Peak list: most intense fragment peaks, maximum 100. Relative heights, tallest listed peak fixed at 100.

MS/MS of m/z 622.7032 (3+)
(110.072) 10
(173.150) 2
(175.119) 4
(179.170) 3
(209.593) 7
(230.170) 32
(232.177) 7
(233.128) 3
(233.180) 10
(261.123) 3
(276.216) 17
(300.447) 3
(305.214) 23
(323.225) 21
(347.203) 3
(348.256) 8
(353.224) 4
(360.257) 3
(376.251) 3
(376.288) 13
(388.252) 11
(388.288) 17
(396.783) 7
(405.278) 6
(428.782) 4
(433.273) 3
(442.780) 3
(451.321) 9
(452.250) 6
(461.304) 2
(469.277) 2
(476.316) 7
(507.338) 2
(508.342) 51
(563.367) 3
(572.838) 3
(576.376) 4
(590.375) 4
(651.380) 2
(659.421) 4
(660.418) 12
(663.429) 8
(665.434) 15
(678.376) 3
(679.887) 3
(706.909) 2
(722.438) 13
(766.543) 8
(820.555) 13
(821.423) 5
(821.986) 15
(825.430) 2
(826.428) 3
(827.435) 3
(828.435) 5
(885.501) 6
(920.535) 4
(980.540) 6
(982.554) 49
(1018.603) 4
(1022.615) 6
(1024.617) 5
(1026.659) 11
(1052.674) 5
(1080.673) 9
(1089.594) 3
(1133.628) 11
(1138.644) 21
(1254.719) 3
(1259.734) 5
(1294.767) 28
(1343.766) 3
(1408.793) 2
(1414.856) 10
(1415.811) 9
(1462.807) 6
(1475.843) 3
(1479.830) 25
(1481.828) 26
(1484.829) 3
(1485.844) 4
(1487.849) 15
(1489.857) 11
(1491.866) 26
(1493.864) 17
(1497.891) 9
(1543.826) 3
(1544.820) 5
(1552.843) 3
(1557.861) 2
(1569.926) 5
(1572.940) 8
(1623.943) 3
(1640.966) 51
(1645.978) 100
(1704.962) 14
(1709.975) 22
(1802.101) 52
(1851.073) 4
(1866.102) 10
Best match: [TMTpro]-M[Oxidation]K[TMTpro]PYVDGK[TMTpro] (very strong)
Theoretical neutral mass: 1865.0902 Da
Precursor mass error: -1.3 ppm
Share of listed intensity explained: 22%
Bonds covered: 6 of 7
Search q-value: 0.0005
Protein match: Spectrin alpha chain, non-erythrocytic 1 (SPTAN1, Q13813)
Taxon: Homo sapiens
Neutral mass: 1865.088 Da
Stretches of unproven order: V5-D6
Interpreted peaks: y2 at 508.342, y6 at 982.554, b6-CH4SO at 1294.767, whole tag at 305.214, b2-CH4SO at 820.555, y4 at 722.438, precursor at 1866.102, y7 at 1414.856, y1 at 451.321, b4-CH4SO at 1080.673, b1 at 452.250, y5 at 885.501, b6(2+) at 679.887, b4(2+) at 572.838, b2(2+) at 442.780

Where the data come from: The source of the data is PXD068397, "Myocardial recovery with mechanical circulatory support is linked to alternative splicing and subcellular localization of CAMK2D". The sample under study is from Homo sapiens. The protein sample was treated with trypsin for digestion. The mass spectrometer used for acquisition was Q Exactive HF-X. Fragment m/z values are singly charged equivalents where a charge could be assigned, and as recorded otherwise.